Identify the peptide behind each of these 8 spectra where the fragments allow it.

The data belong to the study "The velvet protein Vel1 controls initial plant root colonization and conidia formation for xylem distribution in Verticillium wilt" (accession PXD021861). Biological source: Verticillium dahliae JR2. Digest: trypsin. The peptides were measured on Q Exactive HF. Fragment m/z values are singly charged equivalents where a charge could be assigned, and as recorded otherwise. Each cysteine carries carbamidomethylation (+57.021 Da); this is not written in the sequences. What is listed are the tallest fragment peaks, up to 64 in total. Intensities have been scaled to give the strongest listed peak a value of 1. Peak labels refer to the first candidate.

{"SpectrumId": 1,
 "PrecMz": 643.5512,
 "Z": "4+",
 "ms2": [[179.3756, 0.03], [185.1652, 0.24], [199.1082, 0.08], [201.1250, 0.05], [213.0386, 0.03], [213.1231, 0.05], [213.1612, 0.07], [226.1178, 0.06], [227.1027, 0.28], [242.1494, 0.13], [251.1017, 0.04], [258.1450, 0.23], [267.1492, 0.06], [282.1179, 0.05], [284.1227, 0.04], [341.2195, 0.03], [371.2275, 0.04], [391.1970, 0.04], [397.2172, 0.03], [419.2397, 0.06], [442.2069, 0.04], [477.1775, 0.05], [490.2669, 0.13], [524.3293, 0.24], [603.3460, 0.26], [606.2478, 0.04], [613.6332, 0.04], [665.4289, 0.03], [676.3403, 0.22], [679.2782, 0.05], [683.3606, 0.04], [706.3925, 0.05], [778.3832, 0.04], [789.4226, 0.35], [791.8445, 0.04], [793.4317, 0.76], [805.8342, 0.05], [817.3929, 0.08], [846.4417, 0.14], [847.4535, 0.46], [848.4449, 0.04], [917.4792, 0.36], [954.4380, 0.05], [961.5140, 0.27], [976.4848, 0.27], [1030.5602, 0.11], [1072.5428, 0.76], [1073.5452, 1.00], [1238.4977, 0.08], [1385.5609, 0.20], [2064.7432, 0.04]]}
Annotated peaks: internal APG at 226.12, internal LAG at 242.15, b3 at 282.12, y7^2 at 397.22, b10^2 at 477.18, y4 at 524.33, y7 at 793.43, b15^2 at 805.83, y8-H2O at 846.44, y8-NH3 at 847.45, y9 at 961.51, y10-NH3 at 1072.54, y10-NH3 iso1 at 1073.55, b12 at 1238.50, b13 at 1385.56
Proposed sequence: SGHLAGYGGDVWFPQPAPGDHVLR with a calcium ion in place of two protons (+37.947 Da) (unlocalised), weak, 40%
Observed mass: 2570.176 Da

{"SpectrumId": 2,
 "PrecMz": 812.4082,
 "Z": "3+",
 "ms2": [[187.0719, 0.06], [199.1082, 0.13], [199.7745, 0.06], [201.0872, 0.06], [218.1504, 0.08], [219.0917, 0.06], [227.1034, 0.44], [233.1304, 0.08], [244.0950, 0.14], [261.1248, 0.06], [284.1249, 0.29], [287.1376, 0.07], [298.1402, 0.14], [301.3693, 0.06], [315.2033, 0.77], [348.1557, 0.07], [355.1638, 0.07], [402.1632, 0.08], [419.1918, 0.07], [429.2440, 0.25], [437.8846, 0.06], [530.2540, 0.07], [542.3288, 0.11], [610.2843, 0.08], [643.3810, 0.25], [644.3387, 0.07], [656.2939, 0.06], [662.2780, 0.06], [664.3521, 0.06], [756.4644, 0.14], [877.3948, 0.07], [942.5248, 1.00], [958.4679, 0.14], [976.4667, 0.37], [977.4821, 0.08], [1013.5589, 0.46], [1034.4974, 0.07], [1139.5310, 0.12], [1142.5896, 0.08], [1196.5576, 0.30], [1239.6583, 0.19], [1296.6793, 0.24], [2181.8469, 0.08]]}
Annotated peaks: internal DA at 187.07, internal PE-CO at 199.11, internal EA at 201.09, y2 at 218.15, internal PE at 227.10, internal PY-CO at 233.13, b3 at 244.10, internal PY at 261.12, internal GPE at 284.12, internal PEA at 298.14, y3 at 315.20, internal PYS at 348.16, internal GPEA at 355.16, b5 at 402.16, y4 at 429.24, b6 at 530.25, y5 at 542.33, b7-NH3 at 610.28, y6 at 643.38, y7 at 756.46, b9 at 877.39, y9 at 942.52, b10-H2O at 958.47, b10 at 976.47, y10 at 1013.56, b11 at 1139.53, y11 at 1142.59, b12 at 1196.56, y12 at 1239.66, y13 at 1296.68
Proposed sequence: AGDASKPYSVYGPEAGELTLNPAK, very strong, 99%
Modifications: none; Chemical formula: C108H167N27O37; Protein: Elongation factor 1-beta (BJF96_g4821, A0A2J8CWZ0); Position in protein: 71-94; Observed mass: 2434.203 Da

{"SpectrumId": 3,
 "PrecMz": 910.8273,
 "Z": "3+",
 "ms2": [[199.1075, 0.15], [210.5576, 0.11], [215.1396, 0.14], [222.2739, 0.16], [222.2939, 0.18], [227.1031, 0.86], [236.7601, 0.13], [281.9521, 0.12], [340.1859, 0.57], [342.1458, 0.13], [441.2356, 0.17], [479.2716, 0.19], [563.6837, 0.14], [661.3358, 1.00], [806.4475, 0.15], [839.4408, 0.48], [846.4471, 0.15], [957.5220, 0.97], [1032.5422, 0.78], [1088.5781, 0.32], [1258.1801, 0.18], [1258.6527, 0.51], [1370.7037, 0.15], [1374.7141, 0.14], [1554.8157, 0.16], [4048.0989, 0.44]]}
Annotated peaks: internal TP at 199.11, b2 at 215.14, internal PE at 227.10, internal PEI at 340.19, b4 at 441.24, y9^2 at 479.27, y6 at 661.34, y16^2 at 846.45, y9 at 957.52, y20^2 at 1088.58, y23^2 at 1258.18, y13 at 1370.70, y15 at 1554.82
Proposed sequence: ITPEIIEEIHAILDNAPAKPNAFGR with an M+1 precursor, strong, 90%
Modifications: none; Chemical formula: C123H197N33O37; Observed mass: 2729.460 Da (M+1 peak)

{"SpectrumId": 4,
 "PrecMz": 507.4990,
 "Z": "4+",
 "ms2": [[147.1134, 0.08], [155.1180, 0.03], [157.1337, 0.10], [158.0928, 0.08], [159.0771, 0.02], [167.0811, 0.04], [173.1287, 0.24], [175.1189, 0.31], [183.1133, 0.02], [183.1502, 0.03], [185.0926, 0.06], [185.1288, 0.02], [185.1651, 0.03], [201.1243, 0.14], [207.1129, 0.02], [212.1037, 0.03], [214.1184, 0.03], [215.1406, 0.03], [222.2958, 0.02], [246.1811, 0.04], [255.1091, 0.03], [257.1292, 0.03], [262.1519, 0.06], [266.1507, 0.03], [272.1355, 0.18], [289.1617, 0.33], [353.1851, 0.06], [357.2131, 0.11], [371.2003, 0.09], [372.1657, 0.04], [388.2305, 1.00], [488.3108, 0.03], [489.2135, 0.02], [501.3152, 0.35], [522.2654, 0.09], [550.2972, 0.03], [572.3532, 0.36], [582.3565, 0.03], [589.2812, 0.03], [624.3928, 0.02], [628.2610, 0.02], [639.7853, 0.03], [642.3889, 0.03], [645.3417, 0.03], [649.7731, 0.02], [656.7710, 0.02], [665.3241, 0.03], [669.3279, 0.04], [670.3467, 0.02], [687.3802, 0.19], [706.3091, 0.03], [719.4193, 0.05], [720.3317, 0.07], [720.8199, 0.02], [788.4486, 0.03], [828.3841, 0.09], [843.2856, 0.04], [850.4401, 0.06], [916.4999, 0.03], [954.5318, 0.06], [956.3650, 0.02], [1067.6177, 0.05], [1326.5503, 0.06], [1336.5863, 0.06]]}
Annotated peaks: internal AL-CO at 157.13, y1-NH3 at 158.09, internal PS-H2O at 167.08, a2 at 173.13, y1 at 175.12, b2-H2O at 183.11, internal PS at 185.09, internal AL at 185.13, b2 at 201.12, internal VN at 214.12, y2-NH3 at 272.14, y2 at 289.16, y3-NH3 at 371.20, y3 at 388.23, y4 at 501.32, y5 at 572.35, b11^2 at 589.28, y6-NH3 at 670.35, y6 at 687.38, y12-NH3^2 at 720.33, y7 at 850.44
Proposed sequence: VTPSVSIPDDKYDALVNR with a calcium ion in place of two protons (+37.947 Da); the site is not settled, weak, 40%
Observed mass: 2025.967 Da

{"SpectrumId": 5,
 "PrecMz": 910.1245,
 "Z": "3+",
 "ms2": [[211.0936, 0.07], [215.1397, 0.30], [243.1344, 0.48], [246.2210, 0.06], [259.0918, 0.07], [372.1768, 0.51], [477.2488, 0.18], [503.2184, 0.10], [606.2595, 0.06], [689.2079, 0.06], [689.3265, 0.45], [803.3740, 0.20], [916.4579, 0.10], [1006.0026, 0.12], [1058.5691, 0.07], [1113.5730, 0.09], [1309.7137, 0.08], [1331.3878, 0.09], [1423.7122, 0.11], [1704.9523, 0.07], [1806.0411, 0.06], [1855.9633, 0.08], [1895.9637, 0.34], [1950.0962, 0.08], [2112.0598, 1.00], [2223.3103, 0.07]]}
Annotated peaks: a2 at 215.14, b2 at 243.13, internal EE at 259.09, b3 at 372.18, y4 at 477.25, b4 at 503.22, y6 at 689.33, y7 at 803.37, y8 at 916.46, y17^2 at 1006.00, y18 at 2112.06
Proposed sequence: IEEMITN[+0.9840]GLRPEQLWINPDCGLK with an M+1 precursor, strong, 85%
Modifications: deamidation on N7; Chemical formula: C119H191N31O38S2; Protein: 5-methyltetrahydropteroyltriglutamate--homocysteine S-methyltransferase (BJF96_g7492, A0A2J8FR33); Position in protein: 719-741; Observed mass: 2727.352 Da (M+1 peak)

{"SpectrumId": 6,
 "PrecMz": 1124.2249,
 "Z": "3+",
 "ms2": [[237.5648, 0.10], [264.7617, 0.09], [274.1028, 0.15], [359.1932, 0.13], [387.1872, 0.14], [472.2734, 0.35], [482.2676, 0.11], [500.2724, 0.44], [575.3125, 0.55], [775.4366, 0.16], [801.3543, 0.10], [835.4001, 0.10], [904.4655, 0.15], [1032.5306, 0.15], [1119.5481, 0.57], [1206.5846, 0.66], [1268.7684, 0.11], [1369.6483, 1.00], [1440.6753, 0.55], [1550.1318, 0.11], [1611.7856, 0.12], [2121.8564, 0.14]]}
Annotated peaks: b3 at 274.10, a4 at 359.19, b4 at 387.19, a5 at 472.27, b5-H2O at 482.27, b5 at 500.27, y5 at 575.31, y7 at 775.44, y8 at 904.47, y9 at 1032.53, y10 at 1119.55, y11 at 1206.58, y12 at 1369.65, y13 at 1440.68
Proposed sequence: TDGLLPTVVCDESSTALGLAYSSQESISEAIR with an M+1 precursor, strong, 90%
Modifications: only the fixed ones; Chemical formula: C142H233N37O55S; Protein: Histidine biosynthesis trifunctional protein (BJF96_g810, A0A2J8CGL9); Position in protein: 189-220; Observed mass: 3369.653 Da (M+1 peak)

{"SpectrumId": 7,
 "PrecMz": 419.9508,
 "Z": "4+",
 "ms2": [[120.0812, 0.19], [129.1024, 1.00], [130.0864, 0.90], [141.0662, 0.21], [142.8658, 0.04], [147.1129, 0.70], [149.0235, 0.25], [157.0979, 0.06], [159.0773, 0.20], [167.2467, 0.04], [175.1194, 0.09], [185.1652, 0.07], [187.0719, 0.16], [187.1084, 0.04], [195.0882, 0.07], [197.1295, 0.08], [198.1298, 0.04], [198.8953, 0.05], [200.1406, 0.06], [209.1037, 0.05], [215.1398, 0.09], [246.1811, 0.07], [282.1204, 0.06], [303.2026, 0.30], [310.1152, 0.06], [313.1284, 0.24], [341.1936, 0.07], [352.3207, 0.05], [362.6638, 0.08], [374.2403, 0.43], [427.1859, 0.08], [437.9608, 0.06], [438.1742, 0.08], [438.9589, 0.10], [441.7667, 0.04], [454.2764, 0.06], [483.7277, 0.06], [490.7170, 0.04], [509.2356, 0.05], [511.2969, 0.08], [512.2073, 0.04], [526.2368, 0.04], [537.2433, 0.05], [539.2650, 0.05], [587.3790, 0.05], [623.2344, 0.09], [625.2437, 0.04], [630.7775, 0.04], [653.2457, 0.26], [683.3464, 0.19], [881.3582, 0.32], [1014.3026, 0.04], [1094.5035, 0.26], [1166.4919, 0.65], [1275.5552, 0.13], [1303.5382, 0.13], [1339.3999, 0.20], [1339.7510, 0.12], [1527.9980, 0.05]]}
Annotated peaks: y1-H2O at 129.10, y1-NH3 at 130.09, y1 at 147.11, internal GV at 157.10, a2 at 159.08, b2 at 187.07, internal VS at 187.11, internal HA at 209.10, y2 at 246.18, y3 at 303.20, internal GDH at 310.12, y4 at 374.24, y5 at 511.30, y12-H2O^2 at 630.78, b6 at 653.25, y7 at 683.35, b8 at 881.36, b11 at 1166.49, a12 at 1275.56, b12 at 1303.54
Proposed sequence: GELVSEVEIGDHAGVK, carrying a calcium ion in place of two protons (+37.947 Da) at an undetermined site, strong, 90%
Protein: alcohol dehydrogenase (BJF96_g4110, A0A2J8CIU0); Position in protein: 79-94; Observed mass: 1675.774 Da

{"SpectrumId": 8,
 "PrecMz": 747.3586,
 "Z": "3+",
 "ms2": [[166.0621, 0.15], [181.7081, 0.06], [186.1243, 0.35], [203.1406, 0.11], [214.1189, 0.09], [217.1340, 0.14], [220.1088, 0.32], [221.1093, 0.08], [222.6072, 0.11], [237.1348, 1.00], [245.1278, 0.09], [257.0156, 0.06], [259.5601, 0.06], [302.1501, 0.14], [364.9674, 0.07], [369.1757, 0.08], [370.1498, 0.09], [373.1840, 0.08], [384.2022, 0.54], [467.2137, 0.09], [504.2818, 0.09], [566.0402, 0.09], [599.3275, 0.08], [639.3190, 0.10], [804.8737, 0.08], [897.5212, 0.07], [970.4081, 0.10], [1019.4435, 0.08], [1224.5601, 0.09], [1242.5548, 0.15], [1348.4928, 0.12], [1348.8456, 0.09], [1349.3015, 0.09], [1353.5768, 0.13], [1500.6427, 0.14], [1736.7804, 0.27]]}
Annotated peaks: y2 at 203.14, internal PF-CO at 217.13, b2 at 237.13, internal PF at 245.13, internal FGP at 302.15, internal PFGA at 373.18, b3 at 384.20, y5 at 504.28, b6 at 639.32, b12-H2O at 1224.56, b12 at 1242.55, b16 at 1736.78
Proposed sequence: VHFGPTQSESTAHLDEPFGAL, strong, 90%
Modifications: none; Chemical formula: C100H146N26O33; Protein: ACT domain-containing protein (BJF96_g9901, A0A2J8DA83); Position in protein: 50-70; Observed mass: 2239.054 Da